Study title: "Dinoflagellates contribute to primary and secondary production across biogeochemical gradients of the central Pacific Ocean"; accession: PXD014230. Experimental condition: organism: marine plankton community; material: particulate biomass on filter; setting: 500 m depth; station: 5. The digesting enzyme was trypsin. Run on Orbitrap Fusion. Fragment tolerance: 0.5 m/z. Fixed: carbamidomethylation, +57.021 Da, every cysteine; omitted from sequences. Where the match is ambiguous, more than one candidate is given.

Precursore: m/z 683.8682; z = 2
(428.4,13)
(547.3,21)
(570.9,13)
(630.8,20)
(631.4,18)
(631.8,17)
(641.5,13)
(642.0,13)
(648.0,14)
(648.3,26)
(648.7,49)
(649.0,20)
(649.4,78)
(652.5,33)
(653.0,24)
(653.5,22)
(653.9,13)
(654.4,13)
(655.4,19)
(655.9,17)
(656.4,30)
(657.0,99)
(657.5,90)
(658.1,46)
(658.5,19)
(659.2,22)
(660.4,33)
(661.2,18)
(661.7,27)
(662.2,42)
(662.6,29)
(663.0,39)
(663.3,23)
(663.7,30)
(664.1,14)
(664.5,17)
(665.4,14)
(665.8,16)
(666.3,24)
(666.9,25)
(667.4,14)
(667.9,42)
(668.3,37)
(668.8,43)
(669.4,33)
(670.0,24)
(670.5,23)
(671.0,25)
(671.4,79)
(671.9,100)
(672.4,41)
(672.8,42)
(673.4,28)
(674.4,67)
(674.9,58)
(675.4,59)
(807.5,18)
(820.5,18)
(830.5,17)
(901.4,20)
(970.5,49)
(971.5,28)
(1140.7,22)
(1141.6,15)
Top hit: LLAVYM(ox)LPESSK [fairly confident]
PTMs: oxidation on M6; Theoretical neutral mass: 1365.7214 Da; Precursor error: +0.3 ppm; Intensity explained: 15%; Bonds covered: 5 of 11; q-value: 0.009; Neutral mass: 1365.722 Da; Stretches of unproven order: A3-V4, P8-K12
Interpreted peaks: 547.3 -> y5+ | 660.4 -> y6+ | 807.5 -> y7+ | 970.5 -> y8+ | 1140.7 -> y10+ | 570.9 -> y10++ | 820.5 -> b7+ | 674.9 -> prec-H2O++ | 661.2 -> y6+ M+1 | 971.5 -> y8+ M+1 | 1141.6 -> y10+ M+1